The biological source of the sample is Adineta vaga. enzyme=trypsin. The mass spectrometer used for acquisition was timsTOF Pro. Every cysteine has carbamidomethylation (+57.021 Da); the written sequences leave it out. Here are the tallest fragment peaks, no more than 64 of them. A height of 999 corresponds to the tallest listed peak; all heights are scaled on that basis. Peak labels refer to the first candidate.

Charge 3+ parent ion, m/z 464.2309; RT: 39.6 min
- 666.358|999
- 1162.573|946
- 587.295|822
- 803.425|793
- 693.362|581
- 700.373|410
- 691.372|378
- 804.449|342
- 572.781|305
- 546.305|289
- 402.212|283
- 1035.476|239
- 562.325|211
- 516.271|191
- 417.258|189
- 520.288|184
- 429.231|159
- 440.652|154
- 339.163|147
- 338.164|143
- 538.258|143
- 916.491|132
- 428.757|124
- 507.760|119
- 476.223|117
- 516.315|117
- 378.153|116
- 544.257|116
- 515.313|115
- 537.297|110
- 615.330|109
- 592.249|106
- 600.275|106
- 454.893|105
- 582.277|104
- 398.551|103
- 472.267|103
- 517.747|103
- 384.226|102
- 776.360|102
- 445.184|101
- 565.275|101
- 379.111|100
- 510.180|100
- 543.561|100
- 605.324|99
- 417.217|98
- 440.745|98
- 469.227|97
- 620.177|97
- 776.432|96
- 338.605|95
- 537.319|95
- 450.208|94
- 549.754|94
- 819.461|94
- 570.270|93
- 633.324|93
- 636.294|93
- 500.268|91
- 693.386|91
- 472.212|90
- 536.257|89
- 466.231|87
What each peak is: 537.319 (y4) | 666.358 (y5 +E) | 803.425 (y6 +H) | 402.212 (y6²⁺) | 916.491 (y7 +L) | 516.271 (y8²⁺ +D) | 1162.573 (y9 +M) | 520.288 (y4-NH3) | 507.760 (y8-NH3²⁺) | 572.781 (y9-H2O²⁺) | 570.270 (b5-H2O)
Proposed peptide: DLMDLHESFRK [0.99]
Error: -0.2 ppm | Bond coverage: 6 of 10 | Neutral mass: 1389.671 Da | Residues whose order the peaks leave open: D1-L2, S8-K11